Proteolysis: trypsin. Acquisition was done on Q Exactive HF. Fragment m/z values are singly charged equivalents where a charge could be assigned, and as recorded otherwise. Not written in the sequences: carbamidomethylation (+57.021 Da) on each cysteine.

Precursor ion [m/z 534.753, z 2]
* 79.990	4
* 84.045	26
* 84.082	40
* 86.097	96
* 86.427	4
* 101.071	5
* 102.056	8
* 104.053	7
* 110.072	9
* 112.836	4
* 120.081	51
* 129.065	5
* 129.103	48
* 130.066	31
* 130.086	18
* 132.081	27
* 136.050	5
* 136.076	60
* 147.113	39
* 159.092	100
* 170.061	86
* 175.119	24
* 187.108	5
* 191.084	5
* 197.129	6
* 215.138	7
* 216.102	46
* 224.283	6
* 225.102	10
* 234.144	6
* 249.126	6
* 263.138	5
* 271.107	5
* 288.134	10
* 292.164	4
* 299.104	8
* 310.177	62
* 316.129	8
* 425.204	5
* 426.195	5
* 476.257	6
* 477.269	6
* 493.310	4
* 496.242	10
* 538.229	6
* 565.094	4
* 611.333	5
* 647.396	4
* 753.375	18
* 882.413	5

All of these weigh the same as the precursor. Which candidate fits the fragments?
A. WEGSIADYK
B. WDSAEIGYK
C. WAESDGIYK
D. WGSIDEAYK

Answer: A
Ion types: b and y; matched: 7 for A, 3 for B, 3 for C and 3 for D.

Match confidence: near certain
Ion assignments: [(159.092, "immonium W"), (86.097, "immonium L/I"), (310.177, "y2"), (136.076, "immonium Y"), (129.103, "y1-H2O"), (84.082, "immonium K-NH3"), (147.113, "y1"), (84.045, "immonium E-H2O"), (753.375, "y7"), (130.086, "y1-NH3"), (496.242, "y4"), (288.134, "a2"), (316.129, "b2"), (102.056, "immonium E"), (882.413, "y8"), (425.204, "y3"), (292.164, "y2-H2O")]